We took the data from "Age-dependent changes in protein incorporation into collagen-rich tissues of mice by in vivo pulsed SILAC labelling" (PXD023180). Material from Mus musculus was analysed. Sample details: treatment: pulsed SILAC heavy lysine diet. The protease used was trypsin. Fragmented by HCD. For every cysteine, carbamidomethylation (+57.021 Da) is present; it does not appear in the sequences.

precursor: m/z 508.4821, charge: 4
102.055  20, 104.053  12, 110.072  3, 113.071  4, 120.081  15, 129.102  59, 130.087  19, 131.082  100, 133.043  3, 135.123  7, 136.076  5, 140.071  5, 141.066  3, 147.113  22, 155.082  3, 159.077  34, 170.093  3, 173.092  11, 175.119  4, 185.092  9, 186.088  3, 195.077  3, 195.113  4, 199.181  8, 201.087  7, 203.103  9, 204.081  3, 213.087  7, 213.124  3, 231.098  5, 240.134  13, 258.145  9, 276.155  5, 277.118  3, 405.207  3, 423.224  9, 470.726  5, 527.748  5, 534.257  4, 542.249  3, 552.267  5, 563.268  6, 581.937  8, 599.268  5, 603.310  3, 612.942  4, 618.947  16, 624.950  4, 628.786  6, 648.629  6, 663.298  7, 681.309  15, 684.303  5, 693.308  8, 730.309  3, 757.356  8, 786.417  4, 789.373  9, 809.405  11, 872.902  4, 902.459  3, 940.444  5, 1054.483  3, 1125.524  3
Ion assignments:
imm E: 102.055
imm M: 104.053
imm F: 120.081
y1-H2O: 129.102
y1-NH3: 130.087
a2: 131.082
b2-H2O: 141.066
y1: 147.113
b2: 159.077
AE-CO internal: 173.092
AN internal: 186.088
AE internal: 201.087
ET-CO internal: 203.103
ET-H2O internal: 213.087
ET internal: 231.098
y2-H2O: 258.145
y2: 276.155
EF internal: 277.118
y6(2+): 405.207
y3: 423.224
y7(2+): 470.726
y8(2+): 527.748
y4-H2O: 534.257
y4: 552.267
y9(2+): 563.268
y14(3+): 581.937
y15(3+): 624.950
y10(2+): 628.786
y16(3+): 648.629
y5-H2O: 663.298
y5: 681.309
y11-H2O(2+): 684.303
y11(2+): 693.308
y12(2+): 757.356
y6: 809.405
y7: 940.444
y8: 1054.483
y9: 1125.524
Leading candidate: SAETEKEMANMKEEFEK, 0.99
PTMs: none
Theoretical neutral mass: 2029.8973 Da
Error: +1.0 ppm
Bonds covered: 15 of 16
Source protein: Myosin-1 (Myh1, Q5SX40)
Species: Mus musculus
Neutral mass: 2029.899 Da
Order taken from the database: T4-E5